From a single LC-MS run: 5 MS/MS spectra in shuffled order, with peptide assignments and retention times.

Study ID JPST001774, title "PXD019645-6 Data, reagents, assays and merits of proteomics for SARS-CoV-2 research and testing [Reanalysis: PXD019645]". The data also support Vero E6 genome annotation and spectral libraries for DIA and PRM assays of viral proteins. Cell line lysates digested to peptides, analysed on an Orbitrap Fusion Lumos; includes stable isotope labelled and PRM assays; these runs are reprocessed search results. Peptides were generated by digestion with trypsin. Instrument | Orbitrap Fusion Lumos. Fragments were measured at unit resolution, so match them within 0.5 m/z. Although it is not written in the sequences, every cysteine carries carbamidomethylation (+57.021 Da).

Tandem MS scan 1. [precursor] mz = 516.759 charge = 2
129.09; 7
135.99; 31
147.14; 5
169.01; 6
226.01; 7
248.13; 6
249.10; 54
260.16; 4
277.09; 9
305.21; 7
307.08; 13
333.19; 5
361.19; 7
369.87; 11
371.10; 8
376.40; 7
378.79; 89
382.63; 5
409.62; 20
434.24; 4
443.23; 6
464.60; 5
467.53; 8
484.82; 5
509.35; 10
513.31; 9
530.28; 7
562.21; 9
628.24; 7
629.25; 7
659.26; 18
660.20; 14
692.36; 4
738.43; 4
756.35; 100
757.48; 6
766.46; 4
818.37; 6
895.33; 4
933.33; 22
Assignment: EFPPSTARQ, fairly high
Labelled peaks:
129.09; 7 = y1-H2O
135.99; 31 = ?
147.14; 5 = y1
169.01; 6 = ?
226.01; 7 = ?
248.13; 6 = ?
249.10; 54 = a2
260.16; 4 = ?
277.09; 9 = b2
305.21; 7 = ?
307.08; 13 = ?
333.19; 5 = ?
361.19; 7 = ?
369.87; 11 = y7-H2O^2
371.10; 8 = ?
376.40; 7 = ?
378.79; 89 = y7^2
382.63; 5 = ?
409.62; 20 = ?
434.24; 4 = ?
443.23; 6 = ?
464.60; 5 = ?
467.53; 8 = ?
484.82; 5 = ?
509.35; 10 = ?
513.31; 9 = ?
530.28; 7 = a5
562.21; 9 = y5
628.24; 7 = ?
629.25; 7 = ?
659.26; 18 = y6 or b6
660.20; 14 = ?
692.36; 4 = ?
738.43; 4 = y7-H2O
756.35; 100 = y7
757.48; 6 = y7 13C
766.46; 4 = ?
818.37; 6 = ?
895.33; 4 = ?
933.33; 22 = ?
RT (min): 3.5

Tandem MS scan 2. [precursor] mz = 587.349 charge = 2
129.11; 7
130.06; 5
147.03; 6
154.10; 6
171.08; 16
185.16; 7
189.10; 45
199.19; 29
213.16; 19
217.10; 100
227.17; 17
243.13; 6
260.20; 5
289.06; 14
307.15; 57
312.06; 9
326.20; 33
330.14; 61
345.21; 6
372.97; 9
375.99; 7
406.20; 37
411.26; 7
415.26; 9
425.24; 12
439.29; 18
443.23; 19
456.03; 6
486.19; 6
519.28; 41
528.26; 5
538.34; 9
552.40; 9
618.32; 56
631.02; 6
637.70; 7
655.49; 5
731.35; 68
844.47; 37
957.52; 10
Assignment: SELLLVLVCK, high
Labelled peaks:
129.11; 7 = y1-H2O
130.06; 5 = ?
147.03; 6 = y1
154.10; 6 = ?
171.08; 16 = ?
185.16; 7 = ?
189.10; 45 = a2
199.19; 29 = b2-H2O
213.16; 19 = ?
217.10; 100 = b2
227.17; 17 = ?
243.13; 6 = ?
260.20; 5 = ?
289.06; 14 = y2-H2O
307.15; 57 = y2
312.06; 9 = b3-H2O
326.20; 33 = ?
330.14; 61 = b3
345.21; 6 = ?
372.97; 9 = ?
375.99; 7 = ?
406.20; 37 = y3
411.26; 7 = ?
415.26; 9 = a4
425.24; 12 = b4-H2O
439.29; 18 = ?
443.23; 19 = b4
456.03; 6 = ?
486.19; 6 = ?
519.28; 41 = y4
528.26; 5 = a5
538.34; 9 = b5-H2O
552.40; 9 = ?
618.32; 56 = y5
631.02; 6 = ?
637.70; 7 = ?
655.49; 5 = b6
731.35; 68 = y6
844.47; 37 = y7
957.52; 10 = y8
RT (min): 14.3

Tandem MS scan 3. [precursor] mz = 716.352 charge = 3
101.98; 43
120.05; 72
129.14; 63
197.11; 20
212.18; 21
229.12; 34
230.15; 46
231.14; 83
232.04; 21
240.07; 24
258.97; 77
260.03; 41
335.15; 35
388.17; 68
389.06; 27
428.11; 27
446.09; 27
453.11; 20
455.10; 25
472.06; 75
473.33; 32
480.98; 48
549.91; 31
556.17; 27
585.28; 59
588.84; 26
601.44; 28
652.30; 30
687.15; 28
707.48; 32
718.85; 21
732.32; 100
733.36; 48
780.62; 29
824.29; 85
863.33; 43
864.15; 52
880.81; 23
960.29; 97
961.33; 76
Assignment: [-17.0265]-QFELSEQTKLPMFLHCR, high
Labelled peaks:
101.98; 43 = ?
120.05; 72 = F immonium
129.14; 63 = ?
197.11; 20 = ?
212.18; 21 = ?
229.12; 34 = ?
230.15; 46 = ?
231.14; 83 = a2
232.04; 21 = ?
240.07; 24 = ?
258.97; 77 = b2
260.03; 41 = ?
335.15; 35 = y2
388.17; 68 = b3
389.06; 27 = ?
428.11; 27 = ?
446.09; 27 = ?
453.11; 20 = ?
455.10; 25 = y3-NH3
472.06; 75 = y3
473.33; 32 = ?
480.98; 48 = y7^2
549.91; 31 = y13^3
556.17; 27 = ?
585.28; 59 = y4
588.84; 26 = ?
601.44; 28 = y9^2
652.30; 30 = y10^2
687.15; 28 = ?
707.48; 32 = ?
718.85; 21 = ?
732.32; 100 = y5
733.36; 48 = y5 13C
780.62; 29 = y12^2
824.29; 85 = y13^2
863.33; 43 = y6
864.15; 52 = ?
880.81; 23 = y14^2
960.29; 97 = y7
961.33; 76 = ?
RT (min): 13.8

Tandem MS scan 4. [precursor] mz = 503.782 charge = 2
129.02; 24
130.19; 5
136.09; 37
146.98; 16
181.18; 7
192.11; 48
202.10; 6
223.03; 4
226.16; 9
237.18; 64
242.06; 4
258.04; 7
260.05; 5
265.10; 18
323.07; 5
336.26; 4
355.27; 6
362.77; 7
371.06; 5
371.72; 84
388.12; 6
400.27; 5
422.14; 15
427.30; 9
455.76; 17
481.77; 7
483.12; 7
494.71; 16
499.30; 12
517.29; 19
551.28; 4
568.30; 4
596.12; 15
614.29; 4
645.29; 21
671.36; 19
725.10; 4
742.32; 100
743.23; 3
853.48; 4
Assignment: YTPKEQLK, high
Labelled peaks:
129.02; 24 = y1-H2O
130.19; 5 = ?
136.09; 37 = ?
146.98; 16 = y1
181.18; 7 = ?
192.11; 48 = ?
202.10; 6 = ?
223.03; 4 = ?
226.16; 9 = ?
237.18; 64 = ?
242.06; 4 = y2-H2O
258.04; 7 = ?
260.05; 5 = y2
265.10; 18 = b2
323.07; 5 = y5^2
336.26; 4 = ?
355.27; 6 = ?
362.77; 7 = ?
371.06; 5 = y3-NH3
371.72; 84 = y6^2
388.12; 6 = y3
400.27; 5 = ?
422.14; 15 = ?
427.30; 9 = ?
455.76; 17 = ?
481.77; 7 = ?
483.12; 7 = ?
494.71; 16 = precursor-H2O^2
499.30; 12 = ?
517.29; 19 = y4
551.28; 4 = ?
568.30; 4 = ?
596.12; 15 = ?
614.29; 4 = ?
645.29; 21 = y5
671.36; 19 = ?
725.10; 4 = ?
742.32; 100 = y6
743.23; 3 = y6 13C
853.48; 4 = ?
RT (min): 3.4

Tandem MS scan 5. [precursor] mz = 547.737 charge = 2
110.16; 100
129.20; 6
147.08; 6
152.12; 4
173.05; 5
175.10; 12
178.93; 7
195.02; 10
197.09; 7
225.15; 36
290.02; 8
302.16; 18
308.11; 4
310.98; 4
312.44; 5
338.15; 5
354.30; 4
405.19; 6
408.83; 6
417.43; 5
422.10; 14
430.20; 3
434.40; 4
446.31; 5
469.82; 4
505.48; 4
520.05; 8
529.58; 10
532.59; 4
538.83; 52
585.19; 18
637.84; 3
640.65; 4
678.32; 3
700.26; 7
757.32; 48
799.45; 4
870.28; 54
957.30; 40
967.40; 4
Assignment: HSIGDYCSR, high
Labelled peaks:
110.16; 100 = ?
129.20; 6 = ?
147.08; 6 = ?
152.12; 4 = ?
173.05; 5 = ?
175.10; 12 = y1
178.93; 7 = ?
195.02; 10 = ?
197.09; 7 = a2
225.15; 36 = b2
290.02; 8 = ?
302.16; 18 = ?
308.11; 4 = ?
310.98; 4 = ?
312.44; 5 = ?
338.15; 5 = b3
354.30; 4 = ?
405.19; 6 = y3-NH3
408.83; 6 = ?
417.43; 5 = ?
422.10; 14 = y3
430.20; 3 = ?
434.40; 4 = ?
446.31; 5 = ?
469.82; 4 = ?
505.48; 4 = ?
520.05; 8 = ?
529.58; 10 = ?
532.59; 4 = ?
538.83; 52 = precursor-H2O^2
585.19; 18 = y4
637.84; 3 = ?
640.65; 4 = ?
678.32; 3 = ?
700.26; 7 = y5
757.32; 48 = y6
799.45; 4 = ?
870.28; 54 = y7
957.30; 40 = y8
967.40; 4 = ?
RT (min): 3.8